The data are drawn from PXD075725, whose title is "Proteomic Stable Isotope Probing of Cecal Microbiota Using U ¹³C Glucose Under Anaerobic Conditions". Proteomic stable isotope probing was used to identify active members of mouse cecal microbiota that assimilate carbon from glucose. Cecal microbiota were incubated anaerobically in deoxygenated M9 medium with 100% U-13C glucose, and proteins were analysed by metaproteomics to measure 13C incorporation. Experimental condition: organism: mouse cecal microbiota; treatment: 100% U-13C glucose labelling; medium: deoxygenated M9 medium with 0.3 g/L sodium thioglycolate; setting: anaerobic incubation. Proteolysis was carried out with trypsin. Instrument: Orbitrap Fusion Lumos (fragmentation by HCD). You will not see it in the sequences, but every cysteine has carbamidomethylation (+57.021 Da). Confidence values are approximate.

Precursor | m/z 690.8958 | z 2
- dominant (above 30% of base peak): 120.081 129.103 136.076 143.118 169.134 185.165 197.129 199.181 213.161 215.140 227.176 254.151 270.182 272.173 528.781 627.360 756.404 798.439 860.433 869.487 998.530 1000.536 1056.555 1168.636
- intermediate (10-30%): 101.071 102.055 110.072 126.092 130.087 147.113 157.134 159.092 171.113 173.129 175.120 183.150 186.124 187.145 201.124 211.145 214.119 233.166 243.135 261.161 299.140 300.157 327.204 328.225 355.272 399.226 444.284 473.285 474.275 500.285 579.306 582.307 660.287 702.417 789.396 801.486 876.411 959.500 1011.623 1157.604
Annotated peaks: 175.120 (y1 +R), 272.173 (y2 +P), 627.360 (y6), 756.404 (y7 +E), 869.487 (y8 +L), 998.530 (y9 +E), 1168.636 (y11 +GI), 213.161 (b2 +IV), 270.182 (b3 +G), 185.165 (a2), 300.157 (int GIE), 399.226 (int VGIE), 102.055 (imm. E)
Peptide candidates:
1. IVGIELEGNAIPR (confidence 0.99)
Mods: none
Chemical formula: C61H105N17O19
Mass error: -0.2 ppm
Share of listed intensity explained: 31%
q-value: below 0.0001
Neutral mass: 1379.777 Da